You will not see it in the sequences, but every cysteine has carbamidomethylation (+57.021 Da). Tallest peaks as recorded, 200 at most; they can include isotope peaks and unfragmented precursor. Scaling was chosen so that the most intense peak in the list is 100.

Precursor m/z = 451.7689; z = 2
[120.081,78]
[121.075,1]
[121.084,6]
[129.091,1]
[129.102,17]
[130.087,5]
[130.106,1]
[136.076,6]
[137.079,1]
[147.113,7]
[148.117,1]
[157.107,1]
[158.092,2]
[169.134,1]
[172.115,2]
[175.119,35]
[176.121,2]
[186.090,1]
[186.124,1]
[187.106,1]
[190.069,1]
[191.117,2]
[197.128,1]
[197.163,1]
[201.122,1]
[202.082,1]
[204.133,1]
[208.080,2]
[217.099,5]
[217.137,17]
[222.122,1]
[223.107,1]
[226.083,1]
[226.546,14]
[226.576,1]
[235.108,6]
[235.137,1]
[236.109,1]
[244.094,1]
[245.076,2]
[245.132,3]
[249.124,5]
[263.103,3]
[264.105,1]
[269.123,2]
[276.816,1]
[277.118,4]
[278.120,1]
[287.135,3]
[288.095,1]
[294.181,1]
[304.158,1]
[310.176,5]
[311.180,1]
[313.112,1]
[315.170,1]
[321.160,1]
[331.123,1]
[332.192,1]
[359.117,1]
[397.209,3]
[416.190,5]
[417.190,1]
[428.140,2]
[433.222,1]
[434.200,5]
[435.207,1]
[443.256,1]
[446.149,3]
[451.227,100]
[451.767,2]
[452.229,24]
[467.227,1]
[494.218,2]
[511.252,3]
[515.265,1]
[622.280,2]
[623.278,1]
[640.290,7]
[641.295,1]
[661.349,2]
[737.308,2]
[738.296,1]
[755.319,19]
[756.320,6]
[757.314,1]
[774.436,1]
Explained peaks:
147.113  y1
204.133  y2
332.192  y3
661.349  y6
774.436  y7
129.102  y1-H2O
130.087  y1-NH3
186.124  y2-H2O
187.106  y2-NH3
315.170  y3-NH3
443.256  precursor-NH3²⁺
451.767  precursor²⁺
130.106  y1-H2O 13C
148.117  y1 13C
Likeliest peptide: KLSEIQGK, 0.65; alternatively another sequence or form, 0.35
Neutral mass: 901.523 Da

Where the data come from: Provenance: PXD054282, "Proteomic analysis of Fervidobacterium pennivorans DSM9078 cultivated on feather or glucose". Sample organism: Fervidobacterium pennivorans DSM 9078. Proteins were proteolysed with trypsin. Instrument: Orbitrap Exploris 480.